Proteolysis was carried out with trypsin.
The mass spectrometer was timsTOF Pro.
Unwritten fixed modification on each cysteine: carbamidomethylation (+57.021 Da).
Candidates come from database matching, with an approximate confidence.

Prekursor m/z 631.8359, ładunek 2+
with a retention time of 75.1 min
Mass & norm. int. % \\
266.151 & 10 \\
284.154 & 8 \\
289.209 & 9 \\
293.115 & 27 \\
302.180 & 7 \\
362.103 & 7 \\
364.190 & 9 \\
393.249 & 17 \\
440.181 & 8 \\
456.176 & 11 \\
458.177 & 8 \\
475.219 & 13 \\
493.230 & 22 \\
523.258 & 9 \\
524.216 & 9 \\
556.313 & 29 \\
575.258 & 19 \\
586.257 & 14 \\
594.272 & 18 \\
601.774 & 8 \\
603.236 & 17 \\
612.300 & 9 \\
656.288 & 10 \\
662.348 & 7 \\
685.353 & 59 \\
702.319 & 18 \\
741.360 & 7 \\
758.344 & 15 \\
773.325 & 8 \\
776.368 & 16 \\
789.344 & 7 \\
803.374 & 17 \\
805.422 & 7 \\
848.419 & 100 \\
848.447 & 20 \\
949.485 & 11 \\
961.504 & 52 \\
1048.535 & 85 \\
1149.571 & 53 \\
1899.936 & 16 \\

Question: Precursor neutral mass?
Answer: 1261.657 Da; that is (m/z − 1.00728) times 2.

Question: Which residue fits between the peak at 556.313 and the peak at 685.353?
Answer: The match is glutamate (E): gap 129.040, residue mass 129.043.

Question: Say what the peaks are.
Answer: y3 +FVK at 393.249 | y4 +Y at 556.313 | y5 +E at 685.353 | y6 +Y at 848.419 | y7 +L at 961.504 | y8 +S at 1048.535 | internal YE at 293.115 | internal EYF at 440.181 | internal YEY at 456.176 | internal SLYE at 493.230

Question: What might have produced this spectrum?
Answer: LTSLYEYFVK
Confidence: 99%

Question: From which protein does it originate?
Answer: Apolipoprotein A-I-like (LOC116042665, A0A8D0A1Z6, Sander lucioperca), residues 253 to 262.

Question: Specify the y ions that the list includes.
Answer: y3, y4, y5, y6, y7 and y8.

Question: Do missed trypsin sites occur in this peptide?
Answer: Missed cleavages: none.

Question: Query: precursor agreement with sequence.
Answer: We calculate m/z 631.8370, so the error is -1.7 ppm.